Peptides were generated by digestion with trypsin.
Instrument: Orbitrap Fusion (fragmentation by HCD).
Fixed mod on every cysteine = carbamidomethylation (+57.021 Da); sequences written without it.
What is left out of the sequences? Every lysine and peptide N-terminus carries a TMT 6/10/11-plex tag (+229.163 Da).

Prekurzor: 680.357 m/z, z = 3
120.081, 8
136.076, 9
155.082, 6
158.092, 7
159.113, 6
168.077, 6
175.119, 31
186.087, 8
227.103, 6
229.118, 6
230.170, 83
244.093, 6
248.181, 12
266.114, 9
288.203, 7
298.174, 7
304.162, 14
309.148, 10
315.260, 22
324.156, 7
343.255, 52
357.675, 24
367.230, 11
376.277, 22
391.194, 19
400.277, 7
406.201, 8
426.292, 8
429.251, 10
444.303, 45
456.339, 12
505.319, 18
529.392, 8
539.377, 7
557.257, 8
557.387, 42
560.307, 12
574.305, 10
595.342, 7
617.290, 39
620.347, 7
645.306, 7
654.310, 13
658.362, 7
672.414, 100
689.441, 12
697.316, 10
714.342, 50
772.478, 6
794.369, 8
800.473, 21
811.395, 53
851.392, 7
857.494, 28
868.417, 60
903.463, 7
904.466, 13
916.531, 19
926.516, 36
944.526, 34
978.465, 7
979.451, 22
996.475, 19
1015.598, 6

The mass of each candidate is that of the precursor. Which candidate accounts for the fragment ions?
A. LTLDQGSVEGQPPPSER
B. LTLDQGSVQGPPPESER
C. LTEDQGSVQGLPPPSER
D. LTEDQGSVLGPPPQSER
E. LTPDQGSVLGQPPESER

Candidate B, LTLDQGSVQGPPPESER. b and y ions that find a matching peak: 11 for A, 18 for B, 5 for C, 5 for D and 9 for E.

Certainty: near certain
Explained peaks: 155.082 [internal-GP], 158.092 [y_1-NH3], 175.119 [y_1], 186.087 [internal-QG], 227.103 [internal-PE], 229.118 [internal-LD], 230.170 [whole tag], 244.093 [internal-DQ], 304.162 [y_2], 309.148 [y_5^2+], 315.260 [a_1], 324.156 [internal-PPE], 343.255 [b_1], 357.675 [y_6^2+], 391.194 [y_3], 406.201 [y_7^2+], 426.292 [b_2-H2O], 444.303 [b_2], 529.392 [a_3], 539.377 [b_3-H2O], 557.387 [b_3], 617.290 [y_5], 672.414 [b_4], 697.316 [y_6-NH3], 714.342 [y_6], 772.478 [a_5], 794.369 [y_7-NH3], 800.473 [b_5], 811.395 [y_7], 851.392 [y_8-NH3], 857.494 [b_6], 868.417 [y_8], 916.531 [a_7], 926.516 [b_7-H2O], 944.526 [b_7], 978.465 [y_9-H2O], 979.451 [y_9-NH3], 996.475 [y_9]